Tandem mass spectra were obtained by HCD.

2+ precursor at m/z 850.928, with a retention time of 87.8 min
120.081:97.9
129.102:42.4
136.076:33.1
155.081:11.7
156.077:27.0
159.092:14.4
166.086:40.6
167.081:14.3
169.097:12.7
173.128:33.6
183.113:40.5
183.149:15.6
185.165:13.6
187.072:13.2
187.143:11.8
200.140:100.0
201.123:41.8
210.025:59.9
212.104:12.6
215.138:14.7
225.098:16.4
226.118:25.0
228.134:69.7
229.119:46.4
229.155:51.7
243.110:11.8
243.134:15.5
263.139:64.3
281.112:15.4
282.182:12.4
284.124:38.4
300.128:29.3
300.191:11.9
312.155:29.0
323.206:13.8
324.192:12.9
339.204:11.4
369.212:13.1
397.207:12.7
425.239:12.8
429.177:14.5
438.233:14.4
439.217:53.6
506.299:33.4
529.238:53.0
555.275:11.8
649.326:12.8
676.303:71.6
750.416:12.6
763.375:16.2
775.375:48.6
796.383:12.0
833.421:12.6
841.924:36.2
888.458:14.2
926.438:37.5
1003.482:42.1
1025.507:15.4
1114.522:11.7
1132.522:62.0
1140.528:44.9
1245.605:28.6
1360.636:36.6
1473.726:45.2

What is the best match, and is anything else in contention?
QVLDLEDLVFTQGSH
Conf.: almost certain

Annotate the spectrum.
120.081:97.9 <Imm-F>
129.102:42.4 <?>
136.076:33.1 <?>
155.081:11.7 <?>
156.077:27.0 <y1>
159.092:14.4 <?>
166.086:40.6 <?>
167.081:14.3 <?>
169.097:12.7 <?>
173.128:33.6 <?>
183.113:40.5 <?>
183.149:15.6 <?>
185.165:13.6 <?>
187.072:13.2 <?>
187.143:11.8 <?>
200.140:100.0 <a2>
201.123:41.8 <internal LD-CO>
210.025:59.9 <?>
212.104:12.6 <?>
215.138:14.7 <internal LE-CO>
225.098:16.4 <y2-H2O>
226.118:25.0 <?>
228.134:69.7 <b2>
229.119:46.4 <internal LD>
229.155:51.7 <?>
243.110:11.8 <y2>
243.134:15.5 <internal LE>
263.139:64.3 <?>
281.112:15.4 <?>
282.182:12.4 <?>
284.124:38.4 <?>
300.128:29.3 <y3>
300.191:11.9 <?>
312.155:29.0 <?>
323.206:13.8 <b3-H2O>
324.192:12.9 <b3-NH3>
339.204:11.4 <?>
369.212:13.1 <?>
397.207:12.7 <?>
425.239:12.8 <?>
429.177:14.5 <?>
438.233:14.4 <b4-H2O>
439.217:53.6 <b4-NH3>
506.299:33.4 <?>
529.238:53.0 <y5>
555.275:11.8 <?>
649.326:12.8 <?>
676.303:71.6 <y6>
750.416:12.6 <?>
763.375:16.2 <?>
775.375:48.6 <y7>
796.383:12.0 <b7-NH3>
833.421:12.6 <?>
841.924:36.2 <precursor-H2O^2+>
888.458:14.2 <y8>
926.438:37.5 <?>
1003.482:42.1 <y9>
1025.507:15.4 <?>
1114.522:11.7 <y10-H2O>
1132.522:62.0 <y10>
1140.528:44.9 <?>
1245.605:28.6 <y11>
1360.636:36.6 <y12>
1473.726:45.2 <y13>

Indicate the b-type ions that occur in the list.
b2.